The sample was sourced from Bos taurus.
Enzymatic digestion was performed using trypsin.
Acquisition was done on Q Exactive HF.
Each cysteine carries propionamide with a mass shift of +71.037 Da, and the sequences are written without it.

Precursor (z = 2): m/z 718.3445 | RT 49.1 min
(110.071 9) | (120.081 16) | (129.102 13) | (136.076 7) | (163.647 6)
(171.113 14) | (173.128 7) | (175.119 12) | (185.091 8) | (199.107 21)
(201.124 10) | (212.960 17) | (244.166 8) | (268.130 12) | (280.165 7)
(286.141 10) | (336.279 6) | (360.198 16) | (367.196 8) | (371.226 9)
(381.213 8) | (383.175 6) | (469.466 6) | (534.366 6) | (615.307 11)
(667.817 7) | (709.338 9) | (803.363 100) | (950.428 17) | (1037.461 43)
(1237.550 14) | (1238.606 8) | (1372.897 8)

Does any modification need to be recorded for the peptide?
None to report.

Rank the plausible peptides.
TPSLSFPGSSDGGAR
Confidence: 0.99
Not ruled out: none in contention

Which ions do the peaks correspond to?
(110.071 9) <unknown> | (120.081 16) <imm F> | (129.102 13) <unknown> | (136.076 7) <unknown> | (163.647 6) <unknown>
(171.113 14) <a2> | (173.128 7) <SL-CO internal> | (175.119 12) <y1> | (185.091 8) <PS internal> | (199.107 21) <b2>
(201.124 10) <SL internal> | (212.960 17) <unknown> | (244.166 8) <unknown> | (268.130 12) <b3-H2O> | (280.165 7) <unknown>
(286.141 10) <b3> | (336.279 6) <unknown> | (360.198 16) <y4> | (367.196 8) <unknown> | (371.226 9) <unknown>
(381.213 8) <b4-H2O> | (383.175 6) <unknown> | (469.466 6) <unknown> | (534.366 6) <unknown> | (615.307 11) <b6-H2O>
(667.817 7) <y14^2+> | (709.338 9) <p-H2O^2+> | (803.363 100) <y9> | (950.428 17) <y10> | (1037.461 43) <y11>
(1237.550 14) <unknown> | (1238.606 8) <unknown> | (1372.897 8) <unknown>

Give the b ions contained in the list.
b2 and b3.

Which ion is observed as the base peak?
Ion y9 is the peak at m/z 803.363: the last 9 residues (PGSSDGGAR), charge 1+.